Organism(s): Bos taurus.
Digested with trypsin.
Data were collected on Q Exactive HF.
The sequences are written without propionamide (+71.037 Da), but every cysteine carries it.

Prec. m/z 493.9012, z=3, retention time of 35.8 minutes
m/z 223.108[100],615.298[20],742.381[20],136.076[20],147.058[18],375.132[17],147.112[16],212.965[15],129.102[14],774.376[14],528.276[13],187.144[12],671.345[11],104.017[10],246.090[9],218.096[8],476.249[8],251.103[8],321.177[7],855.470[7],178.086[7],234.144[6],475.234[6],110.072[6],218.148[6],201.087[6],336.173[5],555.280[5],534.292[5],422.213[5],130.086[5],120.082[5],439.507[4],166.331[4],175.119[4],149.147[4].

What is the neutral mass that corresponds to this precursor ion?
The neutral mass is 1478.682 Da, from (m/z − 1.00728) × 3.

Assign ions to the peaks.
  147.112 y1
  234.144 y2
  321.177 y3
  534.292 y5
  671.345 y6
  336.173 y6++
  742.381 y7
  855.470 y8
  528.276 y10++
  615.298 y11++
  251.103 b2
  129.102 y1-H2O
  130.086 y1-NH3
  223.108 a2
  201.087 int AE
  218.096 int CA-CO
  246.090 int CA
  375.132 int CAE
  422.213 int AHNV
  110.072 Imm-H
  136.076 Imm-Y

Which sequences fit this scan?
SYCAEIAHNVSSK (prob. 99%)

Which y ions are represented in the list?
y1, y2, y3, y5, y6, y7, y8, y10 and y11.

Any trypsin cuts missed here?
No, none.